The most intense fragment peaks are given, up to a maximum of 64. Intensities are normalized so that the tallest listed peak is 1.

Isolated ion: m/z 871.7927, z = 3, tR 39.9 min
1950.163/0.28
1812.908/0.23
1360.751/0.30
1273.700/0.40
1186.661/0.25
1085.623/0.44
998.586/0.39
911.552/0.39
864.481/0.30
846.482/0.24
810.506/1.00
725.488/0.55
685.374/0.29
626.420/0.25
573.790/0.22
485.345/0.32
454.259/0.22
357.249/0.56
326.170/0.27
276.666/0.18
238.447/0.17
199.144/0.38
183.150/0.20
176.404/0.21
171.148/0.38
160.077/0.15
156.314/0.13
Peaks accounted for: 171.15 (a(2)); 199.14 (b(2)); 326.17 (PEV internal); 357.25 (y(3)); 485.35 (y(4)); 810.51 (y(7)); 846.48 (b(9)-H2O); 864.48 (b(9)); 911.55 (y(8)); 998.59 (y(9)); 1085.62 (y(10)); 1186.66 (y(11)); 1273.70 (y(12)); 1360.75 (y(13))
Potential peptides: {"VVASVHASISGSSASSTSSTPEVKPLK": 0.90}
Modified residues: none
Explained intensity: 65%
Cleavages seen: 11 of 26
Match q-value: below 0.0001

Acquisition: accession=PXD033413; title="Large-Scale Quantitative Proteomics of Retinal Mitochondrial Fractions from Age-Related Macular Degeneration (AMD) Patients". Material from Homo sapiens was analysed. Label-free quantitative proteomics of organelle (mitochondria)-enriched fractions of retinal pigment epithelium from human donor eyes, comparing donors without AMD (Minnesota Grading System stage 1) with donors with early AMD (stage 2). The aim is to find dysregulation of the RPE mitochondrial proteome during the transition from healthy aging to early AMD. Recorded for this sample: material: retinal pigment epithelium, organelle-enriched fraction; clinical group: early AMD (Minnesota Grading System stage 2). enzyme=trypsin. The experiment used Orbitrap Fusion Lumos as its mass spectrometer.